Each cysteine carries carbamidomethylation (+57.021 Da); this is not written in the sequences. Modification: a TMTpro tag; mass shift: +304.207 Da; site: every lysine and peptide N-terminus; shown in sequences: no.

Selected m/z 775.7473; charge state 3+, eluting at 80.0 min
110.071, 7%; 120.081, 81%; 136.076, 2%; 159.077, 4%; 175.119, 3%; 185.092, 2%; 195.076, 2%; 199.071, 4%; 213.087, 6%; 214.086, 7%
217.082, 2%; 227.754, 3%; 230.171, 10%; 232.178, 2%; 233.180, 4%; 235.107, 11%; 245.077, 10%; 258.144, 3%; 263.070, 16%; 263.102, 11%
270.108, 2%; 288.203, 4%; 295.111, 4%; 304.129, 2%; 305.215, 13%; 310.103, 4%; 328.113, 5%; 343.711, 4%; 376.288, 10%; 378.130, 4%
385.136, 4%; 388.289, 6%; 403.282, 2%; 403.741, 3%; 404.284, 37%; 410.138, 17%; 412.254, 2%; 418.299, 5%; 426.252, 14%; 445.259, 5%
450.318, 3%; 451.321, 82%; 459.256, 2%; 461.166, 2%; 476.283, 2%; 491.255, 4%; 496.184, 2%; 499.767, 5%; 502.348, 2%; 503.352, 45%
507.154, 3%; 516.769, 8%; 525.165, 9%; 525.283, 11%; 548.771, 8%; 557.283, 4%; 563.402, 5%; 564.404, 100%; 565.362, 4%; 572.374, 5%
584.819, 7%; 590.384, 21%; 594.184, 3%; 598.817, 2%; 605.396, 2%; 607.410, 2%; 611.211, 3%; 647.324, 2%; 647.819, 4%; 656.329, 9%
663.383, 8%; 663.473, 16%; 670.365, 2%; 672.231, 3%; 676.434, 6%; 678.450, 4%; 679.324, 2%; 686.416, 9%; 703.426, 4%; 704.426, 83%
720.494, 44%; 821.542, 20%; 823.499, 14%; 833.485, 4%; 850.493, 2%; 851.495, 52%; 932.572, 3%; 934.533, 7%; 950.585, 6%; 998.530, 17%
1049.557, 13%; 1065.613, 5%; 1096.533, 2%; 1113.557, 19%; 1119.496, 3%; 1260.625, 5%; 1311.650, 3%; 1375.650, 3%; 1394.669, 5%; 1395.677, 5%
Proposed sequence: VVSNFM[Oxidation]DFDETGVLK
Confidence in the match: 99%
Modified residues: oxidation on M6
Theoretical neutral mass: 2324.2219 Da
Precursor mass error: -0.8 ppm
Protein match: Cytosolic 5'-nucleotidase 3A (NT5C3A, Q9H0P0)
Measured neutral mass: 2324.220 Da
Residues whose order the peaks leave open: none
Marked peaks: imm(F) = 120.08; internal TG = 159.08; internal DE-CO = 217.08; internal DF-CO = 235.11; internal DE = 245.08; internal TGV = 258.14; internal M[Oxidation]D = 263.07; internal DF = 263.10; internal FM[Oxidation] = 295.11; tag ion = 305.22; a1 = 376.29; internal DFD = 378.13; b1 = 404.28; internal FM[Oxidation]D = 410.14; y1 = 451.32; internal SNFM[Oxidation] = 496.18; b2 = 503.35; internal M[Oxidation]DFD = 525.17; y2 = 564.40; b3-H2O = 572.37; b3 = 590.38; y3 = 663.47; a4 = 676.43; b4-H2O = 686.42; b4 = 704.43; y4 = 720.49; y5 = 821.54; a5 = 823.50; b5-H2O = 833.49; b5 = 851.50; y6-H2O = 932.57; b6-CH4SO = 934.53; y6 = 950.59; b6 = 998.53; b7-CH4SO = 1049.56; y7 = 1065.61; b7-NH3 = 1096.53; b7 = 1113.56; b8 = 1260.63; b9-CH4SO = 1311.65; b9 = 1375.65

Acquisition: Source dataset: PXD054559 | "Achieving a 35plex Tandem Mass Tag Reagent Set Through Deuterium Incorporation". Organism(s): Homo sapiens. Recorded for this sample: material: cells. The digest was prepared with trypsin. How were the ions fragmented? By HCD.